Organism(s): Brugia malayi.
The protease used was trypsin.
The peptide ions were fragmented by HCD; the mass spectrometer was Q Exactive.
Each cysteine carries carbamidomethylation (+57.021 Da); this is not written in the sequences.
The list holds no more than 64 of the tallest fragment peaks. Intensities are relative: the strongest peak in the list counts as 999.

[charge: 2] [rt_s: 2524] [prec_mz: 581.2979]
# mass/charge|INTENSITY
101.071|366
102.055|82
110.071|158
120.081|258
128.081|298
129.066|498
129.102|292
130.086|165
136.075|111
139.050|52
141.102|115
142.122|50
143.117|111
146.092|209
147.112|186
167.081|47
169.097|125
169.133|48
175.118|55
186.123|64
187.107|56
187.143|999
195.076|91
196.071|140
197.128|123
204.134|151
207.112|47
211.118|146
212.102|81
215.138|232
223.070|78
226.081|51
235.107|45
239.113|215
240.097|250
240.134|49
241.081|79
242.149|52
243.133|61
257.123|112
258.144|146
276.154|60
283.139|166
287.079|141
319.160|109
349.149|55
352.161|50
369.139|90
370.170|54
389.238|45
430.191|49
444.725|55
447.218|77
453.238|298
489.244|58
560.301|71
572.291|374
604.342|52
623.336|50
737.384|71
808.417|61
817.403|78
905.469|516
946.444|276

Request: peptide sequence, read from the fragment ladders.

The 2+ precursor ion, m/z 581.2979, has neutral mass 1160.581 Da.

Take water plus a proton (19.018) as the start and read the y series from the C-terminus:
y1 147.112: +128.094 = K
y2 276.154: +129.042 = E
y3 389.238: +113.084 = L/I
y5 623.336: +234.098 = maybe A + Y, or F + S, or H + P; order not shown
y6 737.384: +114.048 = N
y7 808.417: +71.033 = A
y8 905.469: +97.052 = P
From the final y ion to the full peptide (MH+): 256.12 = maybe Q + Q

So far the sequence reads <gap 256.12>PAN<gap 234.098>LEK, with masses in place of the unread parts. Any L could be I.

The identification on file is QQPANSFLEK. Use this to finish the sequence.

256.12: QQ, 256.117 by calculation
234.098: SF, 234.100 by calculation
Total: 1160.583 Da calculated, 1160.581 Da from the precursor.

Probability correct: 99%
Fragment assignments: 101.07 -> a1, 102.06 -> imm(E), 120.08 -> imm(F), 129.10 -> y1-H2O, 130.09 -> y1-NH3, 147.11 -> y1, 239.11 -> b2-H2O, 240.10 -> b2-NH3, 257.12 -> b2, 258.14 -> y2-H2O, 276.15 -> y2, 283.14 -> internal PAN, 349.15 -> internal NSF, 370.17 -> internal PANS, 389.24 -> y3, 444.73 -> y8-NH3^2, 453.24 -> y8^2, 572.29 -> parent-H2O^2, 623.34 -> y5, 737.38 -> y6, 808.42 -> y7, 905.47 -> y8